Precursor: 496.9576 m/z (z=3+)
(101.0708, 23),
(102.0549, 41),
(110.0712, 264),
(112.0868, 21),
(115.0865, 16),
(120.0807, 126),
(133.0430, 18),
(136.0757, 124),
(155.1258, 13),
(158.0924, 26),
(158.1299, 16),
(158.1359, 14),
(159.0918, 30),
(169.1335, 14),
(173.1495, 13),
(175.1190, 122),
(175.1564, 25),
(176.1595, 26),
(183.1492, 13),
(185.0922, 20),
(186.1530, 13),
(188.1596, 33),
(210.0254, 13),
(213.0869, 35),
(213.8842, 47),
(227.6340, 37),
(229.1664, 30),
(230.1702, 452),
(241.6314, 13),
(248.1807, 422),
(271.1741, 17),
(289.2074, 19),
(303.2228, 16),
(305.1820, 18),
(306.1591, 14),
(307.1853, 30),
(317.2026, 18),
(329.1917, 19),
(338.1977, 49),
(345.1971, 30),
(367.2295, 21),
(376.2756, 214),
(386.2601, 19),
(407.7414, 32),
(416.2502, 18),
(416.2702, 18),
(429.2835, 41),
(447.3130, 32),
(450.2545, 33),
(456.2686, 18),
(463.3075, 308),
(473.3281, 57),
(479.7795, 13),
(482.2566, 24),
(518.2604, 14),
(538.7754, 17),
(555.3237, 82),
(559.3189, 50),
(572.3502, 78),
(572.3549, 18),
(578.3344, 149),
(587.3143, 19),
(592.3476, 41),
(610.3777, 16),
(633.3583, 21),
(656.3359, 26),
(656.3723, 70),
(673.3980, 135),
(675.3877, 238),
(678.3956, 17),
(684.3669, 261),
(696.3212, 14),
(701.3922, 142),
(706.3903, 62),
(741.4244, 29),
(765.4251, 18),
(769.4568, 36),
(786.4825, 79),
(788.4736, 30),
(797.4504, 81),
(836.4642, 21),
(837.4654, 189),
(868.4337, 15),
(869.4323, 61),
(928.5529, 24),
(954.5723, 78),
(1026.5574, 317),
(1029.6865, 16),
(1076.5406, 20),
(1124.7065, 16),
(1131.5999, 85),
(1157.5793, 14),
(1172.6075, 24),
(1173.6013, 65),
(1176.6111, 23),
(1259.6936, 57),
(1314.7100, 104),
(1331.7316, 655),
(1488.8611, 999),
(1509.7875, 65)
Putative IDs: {"[+229.1629]-WRELPDSK[+229.1629]": 0.99}
Molecular formula: C62[13C]8H111N15[15N]2O18; Theoretical neutral mass: 1487.8502 Da; Mass error: +0.5 ppm; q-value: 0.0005; Protein match: Transcription factor A, mitochondrial (TFAM, Q00059); Location: 88-95; Precursor neutral mass: 1487.851 Da; Order not fixed by the main ion series: none
Labelled peaks: 1488.8611 [p] | 230.1702 [whole tag] | 1026.5574 [b6] | 463.3075 [y2] | 684.3669 [b3-NH3] | 675.3877 [y4] | 376.2756 [y1] | 578.3344 [y3] | 701.3922 [b3] | 673.3980 [a3] | 555.3237 [b2-NH3] | 797.4504 [b4-NH3] | 572.3502 [b2] | 338.1977 [y4++] | 102.0549 [immonium E] | 450.2545 [y6-H2O++] | 407.7414 [b4++] | 788.4736 [y5] | 159.0918 [immonium W] | 112.0868 [immonium R-NH3] | 329.1917 [y4-H2O++] | 416.2502 [b1] | 456.2686 [b5++]

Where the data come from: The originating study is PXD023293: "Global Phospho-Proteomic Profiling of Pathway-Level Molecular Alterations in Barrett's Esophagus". Sample: Homo sapiens. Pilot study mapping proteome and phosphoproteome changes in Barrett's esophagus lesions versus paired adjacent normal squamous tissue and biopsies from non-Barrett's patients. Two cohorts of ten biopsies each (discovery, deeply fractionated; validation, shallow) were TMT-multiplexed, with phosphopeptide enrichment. Recorded for this sample: material: esophageal biopsy; multiplexed: Barrett's esophagus, paired adjacent normal and non-Barrett's control biopsies. Peptides were produced with trypsin as the protease. MS used: Q Exactive HF-X. Charge deconvolution was applied to those fragments whose charge was readable.